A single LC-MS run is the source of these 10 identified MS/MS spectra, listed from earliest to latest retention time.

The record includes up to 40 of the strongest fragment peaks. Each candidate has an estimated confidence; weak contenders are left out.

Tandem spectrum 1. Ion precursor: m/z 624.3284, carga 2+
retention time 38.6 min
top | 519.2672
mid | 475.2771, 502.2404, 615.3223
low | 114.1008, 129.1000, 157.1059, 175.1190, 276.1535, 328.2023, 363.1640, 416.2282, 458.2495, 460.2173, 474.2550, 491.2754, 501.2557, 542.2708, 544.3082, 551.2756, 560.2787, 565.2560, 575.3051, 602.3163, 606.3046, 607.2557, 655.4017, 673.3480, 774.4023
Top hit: LRHHETPTEK [probable]
Elemental formula: C53H86N18O17 | Precursor mass error: +0.3 ppm | Bonds covered: 5 of 9
What each peak is: 276.1535 y2 | 474.2550 y4 | 575.3051 y5 | 544.3082 b4 | 673.3480 b5 | 774.4023 b6 | 551.2756 b9^2+ | 542.2708 b9-H2O^2+ | 615.3223 p-H2O^2+

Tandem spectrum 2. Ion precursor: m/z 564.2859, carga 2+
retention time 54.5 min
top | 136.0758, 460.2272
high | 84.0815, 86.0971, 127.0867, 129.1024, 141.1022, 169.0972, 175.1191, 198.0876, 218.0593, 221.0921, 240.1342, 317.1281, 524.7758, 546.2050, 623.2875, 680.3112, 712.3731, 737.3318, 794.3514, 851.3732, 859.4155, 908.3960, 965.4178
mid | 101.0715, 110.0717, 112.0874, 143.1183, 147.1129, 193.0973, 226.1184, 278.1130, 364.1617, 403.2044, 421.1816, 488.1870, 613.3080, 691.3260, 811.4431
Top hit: GC[Carbamidomethyl]VVVVSHDR [probable]
Elemental formula: C46H78N16O15S | Precursor mass error: +1.7 ppm | Bonds covered: 5 of 9
What each peak is: 175.1191 y1 | 613.3080 y5 | 712.3731 y6 | 811.4431 y7 | 218.0593 b2 | 317.1281 b3 | 110.0717 Imm-H | 112.0874 Imm-R-NH3

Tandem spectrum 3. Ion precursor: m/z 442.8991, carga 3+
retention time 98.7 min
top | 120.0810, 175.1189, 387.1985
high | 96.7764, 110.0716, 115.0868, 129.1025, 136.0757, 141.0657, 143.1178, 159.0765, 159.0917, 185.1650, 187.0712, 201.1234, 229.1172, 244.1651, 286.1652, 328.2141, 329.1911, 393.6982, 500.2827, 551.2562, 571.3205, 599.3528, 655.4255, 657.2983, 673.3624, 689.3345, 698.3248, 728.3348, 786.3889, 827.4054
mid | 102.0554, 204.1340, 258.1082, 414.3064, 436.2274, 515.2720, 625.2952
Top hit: LHGADYAVIPDR [probable]
Elemental formula: C59H91N17O18 | Precursor mass error: +2.0 ppm | Bonds covered: 5 of 11
What each peak is: 175.1189 y1 | 387.1985 y3 | 500.2827 y4 | 599.3528 y5 | 657.2983 b6 | 728.3348 b7 | 827.4054 b8 | 110.0716 Imm-H | 136.0757 Imm-Y

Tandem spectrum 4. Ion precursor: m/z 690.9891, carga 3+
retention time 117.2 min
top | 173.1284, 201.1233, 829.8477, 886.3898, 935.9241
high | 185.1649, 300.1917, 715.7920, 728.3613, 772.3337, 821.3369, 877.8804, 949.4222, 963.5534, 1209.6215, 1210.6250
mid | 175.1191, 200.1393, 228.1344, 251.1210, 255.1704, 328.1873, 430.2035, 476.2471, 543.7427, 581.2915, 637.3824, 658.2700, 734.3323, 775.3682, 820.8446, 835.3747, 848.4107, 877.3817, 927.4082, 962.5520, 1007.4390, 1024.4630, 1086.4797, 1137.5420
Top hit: SLVIDIDNDHNTEETAER [confident]
Elemental formula: C84H135N25O36 | Precursor mass error: -2.3 ppm | Bonds covered: 11 of 17
What each peak is: 175.1191 y1 | 476.2471 y4 | 734.3323 y6 | 835.3747 y7 | 949.4222 y8 | 1086.4797 y9 | 543.7427 y9^2+ | 715.7920 y12^2+ | 772.3337 y13^2+ | 829.8477 y14^2+ | 886.3898 y15^2+ | 935.9241 y16^2+ | 201.1233 b2 | 300.1917 b3 | 820.8446 y14-H2O^2+ | 821.3369 y14-NH3^2+ | 877.3817 y15-H2O^2+ | 877.8804 y15-NH3^2+ | 927.4082 y16-NH3^2+ | 173.1284 a2 | 328.1873 int. VID

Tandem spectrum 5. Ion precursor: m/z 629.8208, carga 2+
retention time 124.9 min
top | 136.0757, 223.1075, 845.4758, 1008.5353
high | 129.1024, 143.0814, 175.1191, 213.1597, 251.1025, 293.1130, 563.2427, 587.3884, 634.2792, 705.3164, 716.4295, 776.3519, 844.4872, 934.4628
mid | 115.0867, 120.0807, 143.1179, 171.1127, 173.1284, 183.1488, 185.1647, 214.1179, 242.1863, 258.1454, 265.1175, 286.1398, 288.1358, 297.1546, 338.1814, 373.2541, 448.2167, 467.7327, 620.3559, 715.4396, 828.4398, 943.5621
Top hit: SYYEETLVVR [confident]
Elemental formula: C57H87N13O19 | Precursor mass error: +2.3 ppm | Bonds covered: 6 of 9
What each peak is: 175.1191 y1 | 373.2541 y3 | 587.3884 y5 | 716.4295 y6 | 845.4758 y7 | 1008.5353 y8 | 251.1025 b2 | 828.4398 y7-NH3 | 223.1075 a2 | 185.1647 int. LV-CO | 213.1597 int. LV | 265.1175 int. YE-CO | 293.1130 int. YE | 136.0757 Imm-Y

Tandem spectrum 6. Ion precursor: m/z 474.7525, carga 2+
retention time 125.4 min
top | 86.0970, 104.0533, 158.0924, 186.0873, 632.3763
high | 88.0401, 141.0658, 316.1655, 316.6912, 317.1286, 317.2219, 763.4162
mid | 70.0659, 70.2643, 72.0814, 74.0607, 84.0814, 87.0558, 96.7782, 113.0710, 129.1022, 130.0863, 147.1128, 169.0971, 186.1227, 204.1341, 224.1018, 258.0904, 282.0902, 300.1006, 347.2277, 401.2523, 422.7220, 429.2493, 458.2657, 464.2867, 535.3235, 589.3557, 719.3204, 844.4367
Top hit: NAMPAFLGK [confident]
Elemental formula: C43H69N11O11S | Precursor mass error: +0.6 ppm | Bonds covered: 7 of 8
What each peak is: 147.1128 y1 | 204.1341 y2 | 317.2219 y3 | 464.2867 y4 | 535.3235 y5 | 632.3763 y6 | 316.6912 y6^2+ | 763.4162 y7 | 186.0873 b2 | 317.1286 b3 | 129.1022 y1-H2O | 130.0863 y1-NH3 | 186.1227 y2-H2O | 300.1006 b3-NH3 | 87.0558 a1 | 158.0924 a2 | 169.0971 int. PA | 316.1655 int. PAF | 429.2493 int. PAFL | 70.0659 Imm-P | 84.0814 Imm-K-NH3 | 86.0970 Imm-L/I | 104.0533 Imm-M

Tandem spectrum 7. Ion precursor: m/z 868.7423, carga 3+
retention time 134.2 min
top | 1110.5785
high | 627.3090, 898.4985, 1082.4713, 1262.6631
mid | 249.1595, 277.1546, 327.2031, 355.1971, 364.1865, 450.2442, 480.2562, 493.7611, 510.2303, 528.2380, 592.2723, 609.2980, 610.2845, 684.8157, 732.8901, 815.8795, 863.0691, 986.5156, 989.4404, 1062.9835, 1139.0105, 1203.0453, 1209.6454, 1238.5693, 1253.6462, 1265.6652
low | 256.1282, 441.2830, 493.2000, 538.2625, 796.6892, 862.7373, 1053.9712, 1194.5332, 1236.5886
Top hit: KAQLGEAFEFDRETYHSDGTFR [probable]
Elemental formula: C115H166N32O38 | Precursor mass error: +0.4 ppm | Bonds covered: 8 of 21
What each peak is: 480.2562 y4 | 684.8157 y11^2+ | 989.4404 y16^2+ | 1053.9712 y17^2+ | 1082.4713 y18^2+ | 1139.0105 y19^2+ | 1203.0453 y20^2+ | 1238.5693 y21^2+ | 441.2830 b4 | 1236.5886 b11 | 1062.9835 b18^2+ | 610.2845 b11-NH3^2+ | 862.7373 p-H2O^3+ | 863.0691 p-NH3^3+

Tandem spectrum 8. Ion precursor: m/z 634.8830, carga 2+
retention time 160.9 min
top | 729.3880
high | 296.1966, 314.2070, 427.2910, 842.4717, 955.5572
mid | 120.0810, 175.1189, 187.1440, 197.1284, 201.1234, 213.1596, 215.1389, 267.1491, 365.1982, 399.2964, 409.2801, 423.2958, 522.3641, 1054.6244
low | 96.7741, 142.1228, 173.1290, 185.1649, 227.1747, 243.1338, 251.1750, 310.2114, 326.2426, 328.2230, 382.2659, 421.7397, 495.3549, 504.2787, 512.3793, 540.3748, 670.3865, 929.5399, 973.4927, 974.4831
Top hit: LTVLLPQSLER [confident]
Elemental formula: C57H101N15O17 | Precursor mass error: +1.1 ppm | Bonds covered: 6 of 10
What each peak is: 175.1189 y1 | 504.2787 y4 | 729.3880 y6 | 365.1982 y6^2+ | 842.4717 y7 | 421.7397 y7^2+ | 955.5572 y8 | 1054.6244 y9 | 215.1389 b2 | 314.2070 b3 | 427.2910 b4 | 540.3748 b5 | 197.1284 b2-H2O | 296.1966 b3-H2O | 409.2801 b4-H2O | 522.3641 b5-H2O | 187.1440 a2 | 399.2964 a4 | 512.3793 a5 | 173.1290 int. TV-CO | 185.1649 int. VL-CO | 201.1234 int. TV | 213.1596 int. VL | 227.1747 int. LL | 243.1338 int. LE | 326.2426 int. VLL | 423.2958 int. VLLP

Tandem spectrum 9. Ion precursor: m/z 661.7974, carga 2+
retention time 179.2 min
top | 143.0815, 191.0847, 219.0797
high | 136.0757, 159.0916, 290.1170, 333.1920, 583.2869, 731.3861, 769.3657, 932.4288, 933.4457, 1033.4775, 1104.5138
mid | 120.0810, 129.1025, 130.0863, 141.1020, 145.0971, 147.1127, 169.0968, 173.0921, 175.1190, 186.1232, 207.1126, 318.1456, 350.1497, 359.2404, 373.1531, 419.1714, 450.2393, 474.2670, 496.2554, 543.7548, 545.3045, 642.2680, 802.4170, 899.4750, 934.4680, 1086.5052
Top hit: SMATYWSYWK [confident]
Elemental formula: C64H83N13O16S | Precursor mass error: +0.1 ppm | Bonds covered: 8 of 9
What each peak is: 147.1127 y1 | 333.1920 y2 | 496.2554 y3 | 583.2869 y4 | 769.3657 y5 | 932.4288 y6 | 1033.4775 y7 | 1104.5138 y8 | 219.0797 b2 | 290.1170 b3 | 129.1025 y1-H2O | 130.0863 y1-NH3 | 1086.5052 y8-H2O | 543.7548 y8-H2O^2+ | 373.1531 b4-H2O | 191.0847 a2 | 145.0971 int. AT-CO | 173.0921 int. AT | 350.1497 int. YW | 136.0757 Imm-Y | 159.0916 Imm-W

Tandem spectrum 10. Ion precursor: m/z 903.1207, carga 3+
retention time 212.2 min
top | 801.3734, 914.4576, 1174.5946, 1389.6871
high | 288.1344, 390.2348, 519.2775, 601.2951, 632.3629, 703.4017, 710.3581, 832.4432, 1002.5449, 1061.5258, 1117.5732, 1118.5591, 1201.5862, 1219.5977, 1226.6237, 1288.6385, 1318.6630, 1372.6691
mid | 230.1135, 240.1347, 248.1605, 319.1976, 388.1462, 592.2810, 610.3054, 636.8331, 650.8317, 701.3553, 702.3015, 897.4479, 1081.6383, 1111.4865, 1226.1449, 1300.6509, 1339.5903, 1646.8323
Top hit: KQTGGDDVLFGTVTNGDVAEAIEAATK [confident]
Elemental formula: C115H187N31O44 | Precursor mass error: +2.0 ppm | Bonds covered: 17 of 26
What each peak is: 248.1605 y2 | 319.1976 y3 | 390.2348 y4 | 519.2775 y5 | 632.3629 y6 | 703.4017 y7 | 832.4432 y8 | 1002.5449 y10 | 1117.5732 y11 | 1174.5946 y12 | 1288.6385 y13 | 1389.6871 y14 | 1646.8323 y17 | 897.4479 y18^2+ | 702.3015 b7 | 801.3734 b8 | 914.4576 b9 | 1061.5258 b10 | 1219.5977 b12 | 610.3054 b12^2+ | 1318.6630 b13 | 710.3581 b14^2+ | 1372.6691 y14-NH3 | 240.1347 b2-NH3 | 1201.5862 b12-H2O | 601.2951 b12-H2O^2+ | 1300.6509 b13-H2O | 650.8317 b13-H2O^2+ | 701.3553 b14-H2O^2+ | 230.1135 int. QT | 388.1462 int. TNGD

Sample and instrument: The proteins were cleaved with trypsin. Note that the data were acquired on Q Exactive with HCD fragmentation.